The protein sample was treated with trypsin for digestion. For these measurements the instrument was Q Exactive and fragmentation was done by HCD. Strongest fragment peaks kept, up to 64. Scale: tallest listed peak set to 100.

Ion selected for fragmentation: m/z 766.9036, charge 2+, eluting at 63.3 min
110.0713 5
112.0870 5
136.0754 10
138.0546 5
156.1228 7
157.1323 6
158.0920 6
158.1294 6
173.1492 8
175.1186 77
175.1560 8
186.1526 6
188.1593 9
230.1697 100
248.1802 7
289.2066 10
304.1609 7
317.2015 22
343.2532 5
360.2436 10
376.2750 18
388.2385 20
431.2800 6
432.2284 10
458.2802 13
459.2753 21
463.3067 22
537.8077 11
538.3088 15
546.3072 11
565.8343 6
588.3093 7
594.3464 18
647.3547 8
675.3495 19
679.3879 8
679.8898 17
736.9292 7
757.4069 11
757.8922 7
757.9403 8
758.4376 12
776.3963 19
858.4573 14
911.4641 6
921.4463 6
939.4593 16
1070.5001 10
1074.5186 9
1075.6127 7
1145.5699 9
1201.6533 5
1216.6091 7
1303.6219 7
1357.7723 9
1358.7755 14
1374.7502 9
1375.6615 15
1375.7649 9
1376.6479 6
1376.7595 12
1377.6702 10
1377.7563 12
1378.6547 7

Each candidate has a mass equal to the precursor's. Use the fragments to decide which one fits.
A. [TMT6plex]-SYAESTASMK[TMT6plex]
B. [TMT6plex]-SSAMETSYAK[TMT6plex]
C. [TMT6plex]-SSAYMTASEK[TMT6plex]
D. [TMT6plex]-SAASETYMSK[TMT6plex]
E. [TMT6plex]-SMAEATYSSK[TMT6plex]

Answer: D, [TMT6plex]-SAASETYMSK[TMT6plex]. Compare the matched b and y ions: 5 for A, 3 for B, 3 for C, 15 for D and 5 for E.

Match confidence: 0.99
Labelled peaks: 376.2750 -> y1 | 463.3067 -> y2 | 594.3464 -> y3 | 757.4069 -> y4 | 858.4573 -> y5 | 1145.5699 -> y8 | 1216.6091 -> y9 | 317.2015 -> b1 | 388.2385 -> b2 | 459.2753 -> b3 | 546.3072 -> b4 | 675.3495 -> b5 | 776.3963 -> b6 | 939.4593 -> b7 | 1070.5001 -> b8 | 921.4463 -> b7-H2O | 289.2066 -> a1 | 360.2436 -> a2 | 431.2800 -> a3 | 647.3547 -> a5 | 911.4641 -> a7 | 757.8922 -> precursor-H2O++ | 136.0754 -> immonium Y | 230.1697 -> whole tag